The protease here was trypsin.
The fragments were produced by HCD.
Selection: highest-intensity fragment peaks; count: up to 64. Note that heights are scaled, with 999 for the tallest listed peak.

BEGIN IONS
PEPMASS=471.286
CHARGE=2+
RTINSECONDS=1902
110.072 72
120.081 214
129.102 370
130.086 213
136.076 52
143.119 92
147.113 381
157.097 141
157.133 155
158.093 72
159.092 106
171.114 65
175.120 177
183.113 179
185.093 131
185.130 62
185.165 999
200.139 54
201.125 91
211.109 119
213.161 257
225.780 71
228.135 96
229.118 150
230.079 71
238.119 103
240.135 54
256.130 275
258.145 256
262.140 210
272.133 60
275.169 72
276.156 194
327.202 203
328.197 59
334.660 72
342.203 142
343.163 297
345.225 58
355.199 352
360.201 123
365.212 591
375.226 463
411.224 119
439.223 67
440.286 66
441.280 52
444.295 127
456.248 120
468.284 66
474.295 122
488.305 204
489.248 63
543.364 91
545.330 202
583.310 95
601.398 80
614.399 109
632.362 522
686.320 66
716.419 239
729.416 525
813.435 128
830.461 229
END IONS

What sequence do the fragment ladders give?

The precursor at m/z 471.286 with charge 2+ has a neutral mass of 940.557 Da.

Beginning at water plus a proton (19.018), read the y ions from the C-terminus:
y1 147.113: +128.095 = K
y2 262.140: +115.027 = D
y3 375.226: +113.086 = L/I
y4 474.295: +99.069 = V
y5 545.330: +71.035 = A
y6 632.362: +87.032 = S
y7 729.416: +97.054 = P
End of the y ladder to MH+: 212.15 = possibly L/I + V

b series, read from the N-terminus, beginning at a proton (1.007):
b2 213.161: +212.154 = possibly L/I + V
b ion 468.284: +255.123 = residues not identified by this step

Partial sequence: (212.154 Da)PSAVLDK. L = Leu or Ile.

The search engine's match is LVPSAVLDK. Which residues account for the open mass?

The gap of 212.154 is LV, calculated 212.152.
Total: 940.559 Da calculated, 940.557 Da from the precursor.

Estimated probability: 0.99
What each peak is: y1 (147.113) | y2 (262.140) | y3 (375.226) | y4 (474.295) | y5 (545.330) | y6 (632.362) | y7 (729.416) | y7^2 (365.212) | b2 (213.161) | b5 (468.284) | y1-H2O (129.102) | y1-NH3 (130.086) | a2 (185.165) | a5 (440.286) | internal-AV-CO (143.119) | internal-PS-CO (157.097) | internal-AV (171.114) | internal-PS (185.093) | internal-LD-CO (201.125) | internal-LD (229.118) | internal-PSA-H2O (238.119) | internal-SAV-H2O (240.135) | internal-PSA (256.130) | internal-SAV (258.145) | internal-VPSA (355.199) | internal-PSAVLD (583.310)